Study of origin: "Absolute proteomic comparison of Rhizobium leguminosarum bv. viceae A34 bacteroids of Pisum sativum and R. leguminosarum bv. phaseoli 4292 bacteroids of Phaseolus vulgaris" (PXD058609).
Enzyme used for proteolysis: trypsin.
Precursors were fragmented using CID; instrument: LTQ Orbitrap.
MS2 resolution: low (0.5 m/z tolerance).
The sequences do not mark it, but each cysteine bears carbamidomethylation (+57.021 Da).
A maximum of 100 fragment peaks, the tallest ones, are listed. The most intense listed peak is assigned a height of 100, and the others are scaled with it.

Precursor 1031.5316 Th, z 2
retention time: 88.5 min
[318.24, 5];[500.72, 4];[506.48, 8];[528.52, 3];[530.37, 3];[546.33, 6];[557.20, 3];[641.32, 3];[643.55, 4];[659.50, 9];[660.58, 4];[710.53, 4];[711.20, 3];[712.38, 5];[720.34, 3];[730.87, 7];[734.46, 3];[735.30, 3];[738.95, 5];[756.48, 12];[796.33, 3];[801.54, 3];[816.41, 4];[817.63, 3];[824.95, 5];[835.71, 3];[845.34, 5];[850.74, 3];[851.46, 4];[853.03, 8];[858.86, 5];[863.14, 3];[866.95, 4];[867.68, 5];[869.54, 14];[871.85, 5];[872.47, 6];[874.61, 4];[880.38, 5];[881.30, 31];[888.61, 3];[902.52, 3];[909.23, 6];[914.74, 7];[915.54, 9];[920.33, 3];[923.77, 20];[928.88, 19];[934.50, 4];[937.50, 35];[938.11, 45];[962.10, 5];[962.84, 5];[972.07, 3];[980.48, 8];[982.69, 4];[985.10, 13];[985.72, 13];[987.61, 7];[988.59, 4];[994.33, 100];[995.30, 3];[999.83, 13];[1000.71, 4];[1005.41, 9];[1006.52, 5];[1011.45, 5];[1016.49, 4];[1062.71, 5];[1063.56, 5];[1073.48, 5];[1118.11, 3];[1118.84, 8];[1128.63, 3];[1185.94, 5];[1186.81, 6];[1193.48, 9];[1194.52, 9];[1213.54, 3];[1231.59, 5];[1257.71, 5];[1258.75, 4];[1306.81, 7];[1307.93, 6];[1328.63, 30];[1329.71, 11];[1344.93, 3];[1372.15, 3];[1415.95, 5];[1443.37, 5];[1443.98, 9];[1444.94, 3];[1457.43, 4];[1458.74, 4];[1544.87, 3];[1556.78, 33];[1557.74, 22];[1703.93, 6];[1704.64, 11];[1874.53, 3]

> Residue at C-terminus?
G (glycine).

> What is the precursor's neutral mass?
Multiplying (m/z − 1.00728) by 2 gives a neutral mass of 2061.049 Da.

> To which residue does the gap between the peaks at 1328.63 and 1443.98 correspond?
Observed 115.35, residue mass 115.03, matched to aspartate (D).

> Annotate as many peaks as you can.
506.48 (y5), 734.46 (y7), 934.50 (y9), 1062.71 (y10), 1193.48 (y11), 1306.81 (y12), 710.53 (y13++), 530.37 (b5), 643.55 (b6), 756.48 (b7), 869.54 (b8), 1128.63 (b10), 1257.71 (b11), 1328.63 (b12), 1443.98 (b13), 1556.78 (b14), 1703.93 (b15), 881.30 (b16++), 937.50 (b17++), 994.33 (b18++), 851.46 (b8-H2O), 982.69 (b9-H2O), 985.10 (b18-H2O++), 1258.75 (b11 M+1), 1307.93 (y12 M+1), 1329.71 (b12 M+1), 1444.94 (b13 M+1), 1557.74 (b14 M+1)

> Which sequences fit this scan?
IDGEDLLIMKEADIM[Oxidation]GIIG - high

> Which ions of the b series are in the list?
b5, b6, b7, b8, b10, b11, b12, b13, b14, b15, b16, b17 and b18.